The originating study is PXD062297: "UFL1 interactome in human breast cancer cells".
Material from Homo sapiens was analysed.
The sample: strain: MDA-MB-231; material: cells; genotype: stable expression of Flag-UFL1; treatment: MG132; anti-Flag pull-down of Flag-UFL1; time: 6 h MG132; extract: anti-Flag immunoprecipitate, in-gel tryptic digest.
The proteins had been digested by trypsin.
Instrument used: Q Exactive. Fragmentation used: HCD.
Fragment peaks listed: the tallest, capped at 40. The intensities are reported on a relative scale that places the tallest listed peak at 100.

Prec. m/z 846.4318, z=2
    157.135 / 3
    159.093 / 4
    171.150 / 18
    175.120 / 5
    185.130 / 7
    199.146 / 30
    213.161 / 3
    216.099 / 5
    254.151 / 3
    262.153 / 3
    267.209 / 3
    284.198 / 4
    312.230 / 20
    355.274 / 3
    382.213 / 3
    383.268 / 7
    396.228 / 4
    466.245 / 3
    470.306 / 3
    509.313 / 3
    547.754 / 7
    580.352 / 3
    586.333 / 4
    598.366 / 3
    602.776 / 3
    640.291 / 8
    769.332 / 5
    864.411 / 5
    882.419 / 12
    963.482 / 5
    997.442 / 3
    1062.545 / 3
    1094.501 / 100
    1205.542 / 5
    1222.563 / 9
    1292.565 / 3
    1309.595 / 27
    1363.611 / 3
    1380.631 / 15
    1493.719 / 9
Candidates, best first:
1. VVLASQPDLEC(+71.04)GFSR, fairly confident, 90%
Modifications: propionamide on C11
Formula: C73H118N20O24S
Precursor mass error: +8.4 ppm
Bond coverage: 12 of 14
Protein: Cleavage and polyadenylation specificity factor subunit 2 (CPSF2, Q9P2I0)
Species: Homo sapiens
Measured neutral mass: 1690.849 Da
Order taken from the database: G12-F13
Ion assignments:
internal LA-CO	157.135
a2	171.150
y1	175.120
internal LA	185.130
b2	199.146
internal VL	213.161
internal SQ	216.099
y2	262.153
internal VLA	284.198
b3	312.230
a4	355.274
b4	383.268
y4	466.245
b5	470.306
y9++	547.754
b6-H2O	580.352
b6	598.366
y10-H2O++	602.776
y5	640.291
y6	769.332
y7-H2O	864.411
y7	882.419
y8	997.442
y9	1094.501
y10-NH3	1205.542
y10	1222.563
y11-NH3	1292.565
y11	1309.595
y12-NH3	1363.611
y12	1380.631
y13	1493.719